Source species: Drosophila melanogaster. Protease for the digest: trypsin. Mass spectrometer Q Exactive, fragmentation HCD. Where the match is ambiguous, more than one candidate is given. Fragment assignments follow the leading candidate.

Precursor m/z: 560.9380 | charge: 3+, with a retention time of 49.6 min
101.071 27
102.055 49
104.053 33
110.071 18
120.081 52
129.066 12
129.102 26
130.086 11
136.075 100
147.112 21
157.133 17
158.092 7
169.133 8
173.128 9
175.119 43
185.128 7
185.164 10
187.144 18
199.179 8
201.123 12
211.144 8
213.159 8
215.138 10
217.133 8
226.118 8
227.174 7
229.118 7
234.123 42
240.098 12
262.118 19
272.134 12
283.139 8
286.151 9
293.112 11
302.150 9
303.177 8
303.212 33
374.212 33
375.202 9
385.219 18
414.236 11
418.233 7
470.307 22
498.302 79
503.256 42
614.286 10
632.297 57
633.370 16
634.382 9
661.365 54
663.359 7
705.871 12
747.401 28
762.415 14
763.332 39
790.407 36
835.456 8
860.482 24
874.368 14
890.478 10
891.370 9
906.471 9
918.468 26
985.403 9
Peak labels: immonium Q = 101.071; immonium E = 102.055; immonium M = 104.053; immonium Y = 136.075; y1-NH3 = 158.092; y1 = 175.119; internal LL-CO = 199.179; internal DL-CO = 201.123; internal LL = 227.174; internal DL = 229.118; b2 = 272.134; y2-NH3 = 286.151; internal YE = 293.112; y2 = 303.177; y3 = 374.212; b3 = 385.219; a4 = 470.307; b4 = 498.302; y4 = 503.256; y5-H2O = 614.286; y5 = 632.297; a5 = 633.370; b5 = 661.365; a6 = 762.415; y6 = 763.332; b6 = 790.407; y7-NH3 = 874.368; b7 = 918.468
Sequences that fit:
#1 RDLLYEQMEEAQR - 99%
Monoisotopic mass: 1679.7937 Da | Explained intensity: 60% | Bond coverage: 11 of 12 | Observed mass: 1679.792 Da